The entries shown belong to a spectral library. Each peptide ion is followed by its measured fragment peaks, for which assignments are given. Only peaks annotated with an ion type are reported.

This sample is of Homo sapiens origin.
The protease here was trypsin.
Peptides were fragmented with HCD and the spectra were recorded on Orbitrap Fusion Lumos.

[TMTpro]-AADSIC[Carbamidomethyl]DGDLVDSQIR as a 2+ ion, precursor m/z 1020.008
158.092 ... 29 [y1-NH3]
175.119 ... 148 [y1]
271.176 ... 58 [y2-NH3]
305.214 ... 76 [whole tag]
348.256 ... 65 [a1]
376.251 ... 230 [b1]
416.260 ... 35 [y3]
447.289 ... 99 [b2]
448.113 ... 39 [int(C[Carbamidomethyl]DGD)]
485.280 ... 25 [y4-H2O]
503.293 ... 999 [y4]
562.315 ... 344 [b3]
601.291 ... 33 [y5-NH3]
618.320 ... 73 [y5]
631.336 ... 23 [b4-H2O]
649.347 ... 137 [b4]
717.386 ... 42 [y6]
744.420 ... 30 [b5-H2O]
762.431 ... 115 [b5]
830.472 ... 464 [y7]
922.461 ... 42 [b6]
928.470 ... 24 [y8-NH3]
1002.520 ... 740 [y9]
1010.999 ... 148 [precursor-H2O++]
1037.489 ... 239 [b7]
1117.544 ... 94 [y10]
1209.536 ... 204 [b9]
1277.577 ... 130 [y11]
1322.621 ... 70 [b10]
1390.660 ... 40 [y12]
1421.690 ... 46 [b11]
1477.693 ... 354 [y13]
1536.716 ... 156 [b12]
1592.722 ... 76 [y14]
1663.753 ... 70 [y15]
Confidence: confident, 99%

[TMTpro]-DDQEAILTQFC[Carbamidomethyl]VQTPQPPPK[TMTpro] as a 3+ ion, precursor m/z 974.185
274.690 ... 69 [y2++]
323.216 ... 261 [y3++]
371.742 ... 480 [y4++]
451.320 ... 155 [y1]
535.268 ... 82 [b2]
548.372 ... 331 [y2]
645.425 ... 378 [y3]
742.478 ... 999 [y4]
792.369 ... 105 [b4]
863.405 ... 415 [b5]
967.589 ... 134 [y6]
976.489 ... 403 [b6]
1089.573 ... 239 [b7]
1090.576 ... 246 [b7 isotope]
1190.622 ... 68 [b8]
1191.625 ... 84 [b8 isotope]
Confidence: confident, 99%

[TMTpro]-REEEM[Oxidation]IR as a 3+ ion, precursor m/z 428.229
112.087 ... 41 [immonium R-NH3]
158.092 ... 111 [y1-NH3]
175.119 ... 438 [y1]
231.162 ... 44 [b1++]
271.176 ... 77 [y2-NH3]
288.203 ... 122 [y2]
305.214 ... 42 [whole tag]
360.204 ... 80 [b3++]
371.240 ... 194 [y3-CH4SO]
406.897 ... 999 [precursor-CH4SO+++]
424.725 ... 265 [b4++]
435.239 ... 30 [y3]
498.243 ... 45 [b5++]
500.282 ... 170 [y4-CH4SO]
564.281 ... 49 [y4]
573.332 ... 86 [b2-NH3]
629.325 ... 122 [y5-CH4SO]
702.374 ... 43 [b3-NH3]
758.367 ... 210 [y6-CH4SO]
Confidence: confident, 99%

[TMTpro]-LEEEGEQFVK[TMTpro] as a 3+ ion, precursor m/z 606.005
120.081 ... 298 [immonium F]
159.076 ... 49 [int(EG-CO)]
169.061 ... 27 [int(EG-H2O)]
187.071 ... 156 [int(EG)]
241.082 ... 60 [int(EE-H2O)]
259.092 ... 38 [int(EE)]
275.698 ... 20 [y2++]
297.119 ... 42 [int(GEQ-H2O)]
298.103 ... 66 [int(EEG-H2O)]
305.215 ... 65 [whole tag]
315.130 ... 43 [int(GEQ)]
316.114 ... 28 [int(EEG)]
390.304 ... 37 [a1]
418.299 ... 223 [b1]
451.320 ... 999 [y1]
519.347 ... 19 [a2]
547.342 ... 280 [b2]
550.389 ... 693 [y2]
648.389 ... 50 [a3]
658.373 ... 43 [b3-H2O]
676.384 ... 428 [b3]
697.457 ... 335 [y3]
777.432 ... 55 [a4]
787.416 ... 39 [b4-H2O]
805.427 ... 479 [b4]
808.489 ... 68 [y4-NH3]
825.515 ... 45 [y4]
844.437 ... 52 [b5-H2O]
862.448 ... 469 [b5]
963.496 ... 101 [a6]
973.481 ... 30 [b6-H2O]
991.490 ... 422 [b6]
1091.553 ... 44 [a7]
1101.536 ... 22 [b7-H2O]
1119.548 ... 230 [b7]
1266.618 ... 20 [b8]
Confidence: confident, 99%

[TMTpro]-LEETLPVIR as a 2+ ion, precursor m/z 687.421
175.118 ... 999 [y1]
271.176 ... 310 [y2-NH3]
305.214 ... 181 [whole tag]
310.212 ... 112 [int(LPV)]
370.245 ... 100 [y3-NH3]
390.304 ... 258 [a1]
418.298 ... 395 [b1]
467.297 ... 376 [y4-NH3]
484.323 ... 385 [y4]
547.341 ... 141 [b2]
676.383 ... 338 [b3]
678.417 ... 170 [precursor-H2O++]
698.454 ... 395 [y6]
759.422 ... 205 [b4-H2O]
777.431 ... 739 [b4]
827.497 ... 372 [y7]
872.503 ... 166 [b5-H2O]
890.514 ... 718 [b5]
956.540 ... 613 [y8]
1086.633 ... 304 [b7]
Confidence: confident, 99%